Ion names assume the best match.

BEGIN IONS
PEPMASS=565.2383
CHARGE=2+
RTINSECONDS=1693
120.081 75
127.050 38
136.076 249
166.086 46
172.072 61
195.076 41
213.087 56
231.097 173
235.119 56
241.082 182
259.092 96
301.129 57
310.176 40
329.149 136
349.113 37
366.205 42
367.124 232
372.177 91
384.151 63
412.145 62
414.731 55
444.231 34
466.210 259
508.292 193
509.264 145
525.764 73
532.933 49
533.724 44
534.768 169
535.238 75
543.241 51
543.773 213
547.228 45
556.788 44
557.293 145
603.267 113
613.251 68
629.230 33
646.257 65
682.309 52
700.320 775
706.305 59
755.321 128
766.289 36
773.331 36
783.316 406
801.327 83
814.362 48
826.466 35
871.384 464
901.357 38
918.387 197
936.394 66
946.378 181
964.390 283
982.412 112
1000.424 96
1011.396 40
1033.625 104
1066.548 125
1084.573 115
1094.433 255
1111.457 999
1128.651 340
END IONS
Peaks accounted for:
700.320,y5
871.384,y7
783.316,b7-H2O
964.390,b8
466.210,y3
136.076,Y immonium
241.082,b2-H2O
946.378,b8-H2O
231.097,a2
329.149,y2
603.267,y4
982.412,y8-H2O
1000.424,y8
259.092,b2
372.177,int. PHH
801.327,b7
535.238,int. PHHY
120.081,F immonium
936.394,a8
646.257,b6-H2O
412.145,b4-H2O
172.072,int. GN
301.129,int. HY
235.119,int. PH
814.362,y6
166.086,y1
773.331,a7
Candidate: EEGNPHHYF (confidence 99%)
Calculated monoisotopic mass: 1128.4625 Da; Error: -0.4 ppm; Matched intensity: 50%; Backbone bonds with an ion: 8 of 8; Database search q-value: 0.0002; Protein match: rRNA-processing protein UTP23 homolog (UTP23, Q9BRU9); Residues: 109-117; Protein's organism: Homo sapiens; Neutral mass: 1128.462 Da; Order not fixed by the main ion series: none

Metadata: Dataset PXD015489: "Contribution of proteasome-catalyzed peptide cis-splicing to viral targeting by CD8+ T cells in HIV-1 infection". Source species: Homo sapiens. Conditions of this sample: strain: C8166; material: T cell line cells; treatment: uninfected; extract: HLA class I-bound peptides (W6/32 immunoprecipitation). These peptides were analyzed without prior protease digestion. Acquisition was done on Orbitrap Fusion Lumos.